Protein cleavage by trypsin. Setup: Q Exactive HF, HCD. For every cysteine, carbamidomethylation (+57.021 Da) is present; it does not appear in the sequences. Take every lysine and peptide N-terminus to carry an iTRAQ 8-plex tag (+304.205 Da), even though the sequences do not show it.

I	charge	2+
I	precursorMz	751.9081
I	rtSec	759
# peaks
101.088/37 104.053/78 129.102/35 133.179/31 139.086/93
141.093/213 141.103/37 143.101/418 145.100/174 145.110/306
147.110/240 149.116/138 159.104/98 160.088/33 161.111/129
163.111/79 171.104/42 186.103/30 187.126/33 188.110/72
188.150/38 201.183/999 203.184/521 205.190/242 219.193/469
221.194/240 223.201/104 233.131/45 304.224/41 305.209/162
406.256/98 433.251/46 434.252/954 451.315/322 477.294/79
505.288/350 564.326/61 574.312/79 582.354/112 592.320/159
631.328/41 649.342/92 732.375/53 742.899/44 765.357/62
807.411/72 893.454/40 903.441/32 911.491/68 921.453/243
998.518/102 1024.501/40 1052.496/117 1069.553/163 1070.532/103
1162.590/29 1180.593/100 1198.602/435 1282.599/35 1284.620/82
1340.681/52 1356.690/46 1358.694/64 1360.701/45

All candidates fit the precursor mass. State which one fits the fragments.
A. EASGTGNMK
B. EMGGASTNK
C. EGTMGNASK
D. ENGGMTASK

A
The matched b and y ions number 12 for A, 4 for B, 6 for C and 4 for D.

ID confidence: high
Identified fragments:
m/z 104.053: imm M
m/z 305.209: intact tag
m/z 406.256: a(1)
m/z 434.252: b(1)
m/z 451.315: y(1)
m/z 477.294: a(2)
m/z 505.288: b(2)
m/z 564.326: a(3)
m/z 574.312: b(3)-H2O
m/z 582.354: y(2)
m/z 592.320: b(3)
m/z 631.328: b(4)-H2O
m/z 649.342: b(4)
m/z 732.375: b(5)-H2O
m/z 742.899: precursor-H2O²⁺
m/z 807.411: b(6)
m/z 893.454: a(7)
m/z 903.441: b(7)-H2O
m/z 911.491: y(6)
m/z 921.453: b(7)
m/z 998.518: y(7)
m/z 1024.501: a(8)
m/z 1052.496: b(8)
m/z 1069.553: y(8)